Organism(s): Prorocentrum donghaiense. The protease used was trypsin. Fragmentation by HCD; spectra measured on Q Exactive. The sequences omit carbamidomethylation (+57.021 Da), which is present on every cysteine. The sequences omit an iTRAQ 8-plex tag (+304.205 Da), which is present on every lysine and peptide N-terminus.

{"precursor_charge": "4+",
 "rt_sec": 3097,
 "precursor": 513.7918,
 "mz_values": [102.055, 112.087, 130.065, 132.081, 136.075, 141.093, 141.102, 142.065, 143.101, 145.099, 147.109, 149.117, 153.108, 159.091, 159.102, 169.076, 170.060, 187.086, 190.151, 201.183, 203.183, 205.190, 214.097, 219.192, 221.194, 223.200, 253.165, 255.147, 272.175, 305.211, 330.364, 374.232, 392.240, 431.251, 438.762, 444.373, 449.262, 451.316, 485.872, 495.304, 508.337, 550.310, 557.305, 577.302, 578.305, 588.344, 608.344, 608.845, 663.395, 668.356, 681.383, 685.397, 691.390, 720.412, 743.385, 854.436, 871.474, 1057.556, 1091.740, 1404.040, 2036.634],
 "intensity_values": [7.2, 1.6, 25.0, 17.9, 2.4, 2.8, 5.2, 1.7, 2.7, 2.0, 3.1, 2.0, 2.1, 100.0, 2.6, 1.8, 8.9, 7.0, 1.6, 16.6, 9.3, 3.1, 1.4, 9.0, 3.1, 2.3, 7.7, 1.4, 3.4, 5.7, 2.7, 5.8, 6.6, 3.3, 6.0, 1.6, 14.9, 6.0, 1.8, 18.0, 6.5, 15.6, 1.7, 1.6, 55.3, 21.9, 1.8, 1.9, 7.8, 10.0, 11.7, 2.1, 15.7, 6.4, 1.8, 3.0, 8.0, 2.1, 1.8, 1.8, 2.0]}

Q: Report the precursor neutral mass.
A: That works out to 2051.138 Da: (m/z − 1.00728) × 4.

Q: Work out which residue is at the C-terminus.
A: Lysine, symbol K.

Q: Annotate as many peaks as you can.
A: 102.055 imm E, 112.087 imm R-NH3, 159.091 imm W, 305.211 intact tag, 392.240 b_1+, 431.251 b_2-H2O+, 438.762 y_5++, 449.262 b_2+, 451.316 y_1+, 495.304 y_6++, 508.337 y_2+, 550.310 a_3+, 578.305 b_3+, 588.344 y_7++, 663.395 a_4+, 681.383 y_8++, 691.390 b_4+, 720.412 y_4+

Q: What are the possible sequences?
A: SGELWWLRPDGK (0.99)